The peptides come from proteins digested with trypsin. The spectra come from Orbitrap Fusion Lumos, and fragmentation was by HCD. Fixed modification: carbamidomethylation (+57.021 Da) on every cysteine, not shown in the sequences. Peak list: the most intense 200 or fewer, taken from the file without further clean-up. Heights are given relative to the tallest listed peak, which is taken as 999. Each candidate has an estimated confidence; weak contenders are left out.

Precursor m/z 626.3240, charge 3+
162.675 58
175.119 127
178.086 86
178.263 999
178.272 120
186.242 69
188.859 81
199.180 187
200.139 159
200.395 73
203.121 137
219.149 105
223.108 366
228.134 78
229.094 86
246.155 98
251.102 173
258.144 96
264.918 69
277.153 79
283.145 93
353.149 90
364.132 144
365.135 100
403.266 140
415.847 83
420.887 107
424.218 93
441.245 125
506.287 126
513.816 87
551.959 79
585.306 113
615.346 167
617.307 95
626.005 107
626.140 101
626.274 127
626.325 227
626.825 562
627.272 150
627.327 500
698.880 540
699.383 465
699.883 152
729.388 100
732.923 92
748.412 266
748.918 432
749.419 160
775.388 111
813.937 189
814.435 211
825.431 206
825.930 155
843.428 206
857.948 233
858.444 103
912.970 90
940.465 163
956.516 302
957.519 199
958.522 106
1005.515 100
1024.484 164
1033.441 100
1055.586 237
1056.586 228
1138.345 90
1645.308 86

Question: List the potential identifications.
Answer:
1. YSMVGGNLVINNPDKQK | confident, 99%

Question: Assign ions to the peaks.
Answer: 698.88 y13++ | 699.38 y13++ isotope | 748.92 y14++ isotope | 223.11 a2+ | 956.52 y8+ | 748.41 y14++ | 1055.59 y9+ | 1056.59 y9+ isotope | 626.33 precursor+++ | 814.44 y15++ isotope | 843.43 y7+ | 957.52 y8+ isotope | 813.94 y15++ | 251.10 b2+ | 615.35 y5+ | 749.42 y14++ 2nd isotope | 699.88 y13++ 2nd isotope | 364.13 b3-H2O+ | 403.27 y3+ | 441.25 int. VINN | 958.52 y8+ 2nd isotope | 729.39 y6+ | 258.14 y2-NH3+ | 229.09 int. GGN

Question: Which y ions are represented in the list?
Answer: y3, y5, y6, y7, y8, y9, y13, y14 and y15.